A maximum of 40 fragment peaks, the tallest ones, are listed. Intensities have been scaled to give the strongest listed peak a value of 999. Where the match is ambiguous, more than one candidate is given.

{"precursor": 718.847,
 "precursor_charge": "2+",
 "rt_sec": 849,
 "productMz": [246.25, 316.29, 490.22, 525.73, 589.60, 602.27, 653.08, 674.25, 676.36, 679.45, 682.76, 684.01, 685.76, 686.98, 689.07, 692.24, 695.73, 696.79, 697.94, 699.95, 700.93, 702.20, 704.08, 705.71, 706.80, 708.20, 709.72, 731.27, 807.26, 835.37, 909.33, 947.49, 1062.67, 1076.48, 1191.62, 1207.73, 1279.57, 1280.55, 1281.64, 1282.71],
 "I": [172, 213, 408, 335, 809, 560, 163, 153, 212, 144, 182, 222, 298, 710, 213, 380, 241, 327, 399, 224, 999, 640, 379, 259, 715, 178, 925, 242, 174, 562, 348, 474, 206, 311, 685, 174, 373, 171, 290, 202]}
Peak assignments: 246.25 -> y2 +AR | 602.27 -> y5 +GK[Acetyl]E | 731.27 -> y6 +E | 947.49 -> y8 +SE | 1076.48 -> y9 +E | 490.22 -> b2 +[TMT6plex]-ME | 835.37 -> b5 +SEE | 1191.62 -> b8 +GK[Acetyl]E | 709.72 -> precursor-H2O 2+
Best candidate: [TMT6plex]-MESEEGK[Acetyl]EAR (prob. 0.99)
Modifications: a TMT 6/10/11-plex tag on the N-terminus and acetylation on K7
Elemental formula: C55[13C]4H98N15[15N]O23S
Theoretical neutral mass: 1435.6816 Da
Intensity explained: 30%
Bond coverage: 5 of 9
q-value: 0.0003
From protein: Protein PML (PML, P29590)
Location: 491-500
Species: Homo sapiens

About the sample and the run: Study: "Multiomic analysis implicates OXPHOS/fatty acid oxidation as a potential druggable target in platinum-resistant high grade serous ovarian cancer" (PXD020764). The sample derives from Homo sapiens. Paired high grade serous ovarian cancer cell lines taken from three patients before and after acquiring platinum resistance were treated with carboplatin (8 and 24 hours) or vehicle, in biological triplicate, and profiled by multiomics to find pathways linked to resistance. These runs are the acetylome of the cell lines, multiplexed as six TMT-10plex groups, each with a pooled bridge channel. Protease: trypsin. The instrument in this experiment was Orbitrap Fusion; ions were fragmented by CID. Fragment m/z values are accurate only to about 0.5.